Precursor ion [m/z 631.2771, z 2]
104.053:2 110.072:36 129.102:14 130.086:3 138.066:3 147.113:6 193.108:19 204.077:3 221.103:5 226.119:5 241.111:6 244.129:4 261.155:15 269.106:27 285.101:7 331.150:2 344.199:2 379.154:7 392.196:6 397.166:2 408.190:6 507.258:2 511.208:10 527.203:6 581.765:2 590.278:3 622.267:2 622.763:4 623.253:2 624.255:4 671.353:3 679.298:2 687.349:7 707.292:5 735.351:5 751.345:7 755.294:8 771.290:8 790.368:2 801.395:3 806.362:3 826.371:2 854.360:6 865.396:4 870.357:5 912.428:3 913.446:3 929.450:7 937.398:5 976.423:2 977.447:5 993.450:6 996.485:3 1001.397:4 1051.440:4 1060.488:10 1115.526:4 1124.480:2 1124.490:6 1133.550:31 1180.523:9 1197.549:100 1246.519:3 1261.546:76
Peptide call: HMQNPM(+15.99)VM(+15.99)NK, probability 98%
Modified residues: oxidation on M6 and oxidation on M8; Precursor mass error: -1.3 ppm; Intensity explained: 54%; Backbone bonds with an ion: 8 of 9; Precursor neutral mass: 1260.540 Da
Assigned peaks:
104.05 immonium M
110.07 immonium H
129.10 y1-H2O
130.09 y1-NH3
147.11 y1
241.11 a2
244.13 y2-NH3
261.16 y2
269.11 b2
379.15 b3-H2O
397.17 b3
408.19 y3
507.26 y4
511.21 b4
622.27 precursor-H2O++
622.76 precursor-NH3++
687.35 y6-CH4SO
751.35 y6
755.29 b6
790.37 b7-CH4SO
801.40 y7-CH4SO
826.37 a7
854.36 b7
865.40 y7
929.45 y8-CH4SO
937.40 b8-CH4SO
976.42 y8-NH3
993.45 y8
1001.40 b8
1051.44 b9-CH4SO
1060.49 y9-CH4SO
1124.49 y9
1261.55 precursor

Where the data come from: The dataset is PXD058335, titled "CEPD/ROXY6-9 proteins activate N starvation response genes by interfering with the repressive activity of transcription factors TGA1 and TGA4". In terms of species, the sample is from Arabidopsis thaliana. Sample conditions: strain: Col-0; material: root; treatment: biotin 150 µM, 1 h; extract: streptavidin pull-down of biotinylated proteins. Enzyme: trypsin. MS/MS acquired on Q Exactive HF. Where isotope peaks gave a fragment's charge, it was converted to its singly charged m/z.